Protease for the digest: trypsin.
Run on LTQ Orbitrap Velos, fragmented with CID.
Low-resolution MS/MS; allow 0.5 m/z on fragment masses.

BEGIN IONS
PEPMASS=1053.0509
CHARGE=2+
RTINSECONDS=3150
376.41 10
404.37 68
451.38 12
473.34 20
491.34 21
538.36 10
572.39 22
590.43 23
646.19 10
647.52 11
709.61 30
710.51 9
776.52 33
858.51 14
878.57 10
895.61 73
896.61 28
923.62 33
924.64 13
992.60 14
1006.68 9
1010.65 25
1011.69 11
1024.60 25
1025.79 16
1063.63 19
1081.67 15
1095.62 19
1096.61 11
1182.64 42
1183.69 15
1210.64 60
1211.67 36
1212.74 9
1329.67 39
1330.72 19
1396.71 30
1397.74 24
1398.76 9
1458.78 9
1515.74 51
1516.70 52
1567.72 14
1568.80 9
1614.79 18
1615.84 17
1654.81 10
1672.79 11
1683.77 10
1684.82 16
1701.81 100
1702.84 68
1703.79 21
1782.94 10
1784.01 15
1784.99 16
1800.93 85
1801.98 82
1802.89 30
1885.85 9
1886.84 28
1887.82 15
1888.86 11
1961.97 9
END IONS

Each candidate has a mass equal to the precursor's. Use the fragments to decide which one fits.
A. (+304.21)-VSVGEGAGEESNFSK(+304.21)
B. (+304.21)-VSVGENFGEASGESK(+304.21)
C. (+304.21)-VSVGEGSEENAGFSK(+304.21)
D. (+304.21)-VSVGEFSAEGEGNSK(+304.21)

Answer: D ((+304.21)-VSVGEFSAEGEGNSK(+304.21)).

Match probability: 99%
Peaks accounted for: a1 (376.41) | b1 (404.37) | y1 (451.38) | b2-18 (473.34) | b2 (491.34) | y2 (538.36) | b3-18 (572.39) | b3 (590.43) | b4 (647.52) | y4 (709.61) | y4 isotope (710.51) | b5 (776.52) | y6-17 (878.57) | y6 (895.61) | y6 isotope (896.61) | b6 (923.62) | b6 isotope (924.64) | b7-18 (992.60) | b7 (1010.65) | b7 isotope (1011.69) | y7 (1024.60) | y7 isotope (1025.79) | b8-18 (1063.63) | b8 (1081.67) | y8 (1095.62) | y8 isotope (1096.61) | y9 (1182.64) | y9 isotope (1183.69) | b9 (1210.64) | b9 isotope (1211.67) | y10 (1329.67) | y10 isotope (1330.72) | b11 (1396.71) | b11 isotope (1397.74) | y11 (1458.78) | y12 (1515.74) | y12 isotope (1516.70) | b13 (1567.72) | b13 isotope (1568.80) | y13 (1614.79) | y13 isotope (1615.84) | b14 (1654.81) | y14-17 (1684.82) | y14 (1701.81) | y14 isotope (1702.84)